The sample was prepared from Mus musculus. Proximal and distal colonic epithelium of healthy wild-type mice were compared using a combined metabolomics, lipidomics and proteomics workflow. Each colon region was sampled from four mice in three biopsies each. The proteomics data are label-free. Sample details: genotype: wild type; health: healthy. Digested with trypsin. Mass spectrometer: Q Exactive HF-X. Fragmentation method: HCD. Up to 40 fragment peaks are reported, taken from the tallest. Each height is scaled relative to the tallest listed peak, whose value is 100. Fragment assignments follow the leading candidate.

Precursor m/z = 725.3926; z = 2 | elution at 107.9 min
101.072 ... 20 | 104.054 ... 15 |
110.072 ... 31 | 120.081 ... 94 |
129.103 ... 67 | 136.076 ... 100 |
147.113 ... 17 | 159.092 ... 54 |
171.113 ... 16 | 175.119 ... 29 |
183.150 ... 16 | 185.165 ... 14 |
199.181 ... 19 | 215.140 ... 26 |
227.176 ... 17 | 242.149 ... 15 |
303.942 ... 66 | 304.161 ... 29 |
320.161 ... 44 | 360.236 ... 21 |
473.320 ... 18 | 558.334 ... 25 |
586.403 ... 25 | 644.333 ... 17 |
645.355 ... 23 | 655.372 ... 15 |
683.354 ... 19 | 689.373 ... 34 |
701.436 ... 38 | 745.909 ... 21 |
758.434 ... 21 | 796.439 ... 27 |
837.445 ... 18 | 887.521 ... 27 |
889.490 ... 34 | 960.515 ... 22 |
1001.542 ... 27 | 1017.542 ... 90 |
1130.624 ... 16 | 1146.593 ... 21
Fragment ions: 175.119 -> y(1), 304.161 -> y(2), 645.355 -> y(5), 758.434 -> y(6), 889.490 -> y(7), 960.515 -> y(8), 1017.542 -> y(9), 1130.624 -> y(10), 320.161 -> b(3), 129.103 -> a(2), 242.149 -> internal LGA, 104.054 -> immonium M, 136.076 -> immonium Y
Peptide call: VGYLGAMLLLDER - confident, 99%
Mods: none
Backbone bonds with an ion: 8 of 12
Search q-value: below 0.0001
Observed mass: 1448.771 Da